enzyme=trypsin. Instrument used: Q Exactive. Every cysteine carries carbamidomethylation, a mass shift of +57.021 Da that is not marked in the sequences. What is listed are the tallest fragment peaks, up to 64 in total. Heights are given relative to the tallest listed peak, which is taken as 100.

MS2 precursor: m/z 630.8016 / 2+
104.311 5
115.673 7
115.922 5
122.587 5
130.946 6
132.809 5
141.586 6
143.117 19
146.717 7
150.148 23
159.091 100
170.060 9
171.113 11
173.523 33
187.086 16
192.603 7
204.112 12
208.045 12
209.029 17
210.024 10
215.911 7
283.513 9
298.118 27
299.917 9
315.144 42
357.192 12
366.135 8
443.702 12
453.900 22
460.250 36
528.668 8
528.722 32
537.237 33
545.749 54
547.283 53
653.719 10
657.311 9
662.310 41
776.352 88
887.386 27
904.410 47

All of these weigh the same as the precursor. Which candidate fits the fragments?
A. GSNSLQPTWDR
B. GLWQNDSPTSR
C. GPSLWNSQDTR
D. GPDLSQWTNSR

B; GLWQNDSPTSR.

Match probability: 0.99
Explained peaks: y4+ = 460.250 | y5+ = 547.283 | y6+ = 662.310 | y7+ = 776.352 | y8+ = 904.410 | y9++ = 545.749 | b2+ = 171.113 | b3+ = 357.192 | y8-NH3+ = 887.386 | y8-H2O++ = 443.702 | y9-NH3++ = 537.237 | a2+ = 143.117 | int(WQ) = 315.144 | W immonium = 159.091